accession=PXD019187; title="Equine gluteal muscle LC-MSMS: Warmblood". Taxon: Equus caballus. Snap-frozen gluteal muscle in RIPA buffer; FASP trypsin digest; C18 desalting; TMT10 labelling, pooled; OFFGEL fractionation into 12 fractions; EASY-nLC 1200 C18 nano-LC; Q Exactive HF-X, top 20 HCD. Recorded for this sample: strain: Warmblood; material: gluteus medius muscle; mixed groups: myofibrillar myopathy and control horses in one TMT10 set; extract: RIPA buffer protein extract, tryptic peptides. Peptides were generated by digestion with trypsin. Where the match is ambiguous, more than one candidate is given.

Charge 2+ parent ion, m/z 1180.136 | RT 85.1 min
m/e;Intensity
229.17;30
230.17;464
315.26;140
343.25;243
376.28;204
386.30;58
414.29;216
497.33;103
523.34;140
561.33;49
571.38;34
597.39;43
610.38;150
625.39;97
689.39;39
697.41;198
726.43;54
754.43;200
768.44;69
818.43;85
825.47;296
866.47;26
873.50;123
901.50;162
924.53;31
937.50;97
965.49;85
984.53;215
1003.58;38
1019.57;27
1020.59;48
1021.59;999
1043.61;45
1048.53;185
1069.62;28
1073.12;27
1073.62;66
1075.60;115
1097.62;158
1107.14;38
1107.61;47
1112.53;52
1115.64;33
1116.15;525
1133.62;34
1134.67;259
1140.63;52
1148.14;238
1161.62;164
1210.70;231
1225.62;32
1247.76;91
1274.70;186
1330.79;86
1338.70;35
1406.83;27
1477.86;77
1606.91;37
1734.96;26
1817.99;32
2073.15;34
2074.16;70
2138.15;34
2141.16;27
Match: (tmt)-LAM(ox)QEFM(ox)ILPVGASSFK(tmt)
Match confidence: confident
Modifications: a TMT 6/10/11-plex tag on the N-terminus, oxidation on M3, oxidation on M7 and a TMT 6/10/11-plex tag on K17; Molecular formula: C102[13C]8H177N21[15N]2O29S2; Share of listed intensity explained: 72%; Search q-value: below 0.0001; Protein match: Beta-enolase (ENO3, F7C959); Taxon: Equus caballus; Measured neutral mass: 2358.257 Da
Assigned peaks: y1 = 376.28; y2 = 523.34; y3 = 610.38; y4 = 697.41; y5 = 768.44; y6 = 825.47; y7 = 924.53; y8 = 1021.59; y9 = 1134.67; y10 = 1247.76; b1 = 343.25; b2 = 414.29; b3 = 561.33; b4 = 689.39; b5 = 818.43; b6 = 965.49; b7 = 1112.53; b8 = 1225.62; b9 = 1338.70; y8-H2O = 1003.58; y11-CH4SO = 1330.79; y12-CH4SO = 1477.86; y13-CH4SO = 1606.91; y14-CH4SO = 1734.96; b3-CH4SO = 497.33; b4-CH4SO = 625.39; b5-CH4SO = 754.43; b6-CH4SO = 901.50; b7-CH4SO = 1048.53; b8-CH4SO = 1161.62; b9-CH4SO = 1274.70; a1 = 315.26; a2 = 386.30; a6 = 937.50; precursor-CH4SO²⁺ = 1148.14; cleaved tag = 230.17